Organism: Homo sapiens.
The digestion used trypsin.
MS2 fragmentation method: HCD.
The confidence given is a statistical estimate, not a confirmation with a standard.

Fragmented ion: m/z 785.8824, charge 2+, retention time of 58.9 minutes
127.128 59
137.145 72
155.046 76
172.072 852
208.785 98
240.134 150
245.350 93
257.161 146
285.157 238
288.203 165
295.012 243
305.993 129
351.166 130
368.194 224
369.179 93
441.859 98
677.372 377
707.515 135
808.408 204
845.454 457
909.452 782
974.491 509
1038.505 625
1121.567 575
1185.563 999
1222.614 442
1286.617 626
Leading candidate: GNITFETMM[Oxidation]EILR [probable]
Chemical formula: C67H111N17O22S2
From protein: Secernin-3 (SCRN3, Q0VDG4)
Location: 252-264
Protein's organism: Homo sapiens
Fragment matches: y2 (288.203), y5 (677.372), y6 (808.408), y7 (909.452), y8 (1038.505), y9 (1185.563), y10 (1286.617), b2 (172.072), b3 (285.157), y7-64 (845.454), y9-64 (1121.567), y10-64 (1222.614), b2-17 (155.046), b4-18 (368.194), b4-17 (369.179), a3 (257.161)